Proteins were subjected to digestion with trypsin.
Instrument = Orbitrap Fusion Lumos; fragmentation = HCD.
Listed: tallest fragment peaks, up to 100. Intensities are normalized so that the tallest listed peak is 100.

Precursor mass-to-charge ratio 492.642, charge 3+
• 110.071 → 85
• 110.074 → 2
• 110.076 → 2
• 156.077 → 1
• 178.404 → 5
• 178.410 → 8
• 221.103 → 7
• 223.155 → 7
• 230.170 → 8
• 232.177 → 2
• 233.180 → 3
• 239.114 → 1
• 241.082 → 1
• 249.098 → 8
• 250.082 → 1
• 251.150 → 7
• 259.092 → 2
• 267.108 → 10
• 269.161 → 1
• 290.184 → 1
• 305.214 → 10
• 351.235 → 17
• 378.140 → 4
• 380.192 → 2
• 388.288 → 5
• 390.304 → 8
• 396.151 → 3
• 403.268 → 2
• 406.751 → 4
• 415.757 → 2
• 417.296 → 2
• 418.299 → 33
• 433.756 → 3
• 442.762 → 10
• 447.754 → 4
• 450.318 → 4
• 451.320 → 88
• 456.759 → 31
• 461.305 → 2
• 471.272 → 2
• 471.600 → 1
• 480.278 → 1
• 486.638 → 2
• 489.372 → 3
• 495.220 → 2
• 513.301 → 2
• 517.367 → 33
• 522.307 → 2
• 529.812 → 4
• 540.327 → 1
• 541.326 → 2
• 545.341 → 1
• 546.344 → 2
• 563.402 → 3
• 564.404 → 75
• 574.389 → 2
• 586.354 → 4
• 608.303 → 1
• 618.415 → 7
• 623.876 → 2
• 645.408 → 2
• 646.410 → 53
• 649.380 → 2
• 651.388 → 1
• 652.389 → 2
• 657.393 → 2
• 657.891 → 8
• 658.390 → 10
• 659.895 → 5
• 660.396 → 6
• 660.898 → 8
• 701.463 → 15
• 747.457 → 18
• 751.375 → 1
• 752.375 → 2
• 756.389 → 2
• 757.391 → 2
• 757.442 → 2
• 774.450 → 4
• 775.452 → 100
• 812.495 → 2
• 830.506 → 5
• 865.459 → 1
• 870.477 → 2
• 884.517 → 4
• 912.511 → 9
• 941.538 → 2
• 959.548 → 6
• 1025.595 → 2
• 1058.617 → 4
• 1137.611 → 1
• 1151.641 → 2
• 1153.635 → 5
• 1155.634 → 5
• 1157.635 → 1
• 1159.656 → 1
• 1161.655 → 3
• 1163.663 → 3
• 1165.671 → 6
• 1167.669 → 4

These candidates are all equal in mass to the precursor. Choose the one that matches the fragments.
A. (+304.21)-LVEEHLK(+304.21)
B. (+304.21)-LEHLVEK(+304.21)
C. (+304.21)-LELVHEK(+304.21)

Answer: A
Matched b and y ions per candidate: 18 for A, 6 for B and 6 for C.

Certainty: confident, 99%
Peak annotations:
451.320 y1
564.404 y2
701.463 y3
351.235 y3(2+)
830.506 y4
415.757 y4(2+)
959.548 y5
480.278 y5(2+)
1058.617 y6
529.812 y6(2+)
418.299 b1
517.367 b2
646.410 b3
775.452 b4
912.511 b5
456.759 b5(2+)
1025.595 b6
513.301 b6(2+)
812.495 y4-18
406.751 y4-18(2+)
941.538 y5-18
471.272 y5-18(2+)
757.442 b4-18
447.754 b5-18(2+)
390.304 a1
489.372 a2
618.415 a3
747.457 a4
884.517 a5
486.638 p-18(3+)
223.155 internal HL-28
239.114 internal EH-28
241.082 internal EE-18
249.098 internal EH-18
251.150 internal HL
259.092 internal EE
267.108 internal EH
378.140 internal EEH-18
380.192 internal EHL
396.151 internal EEH
495.220 internal VEEH
110.071 immonium H
305.214 cleaved tag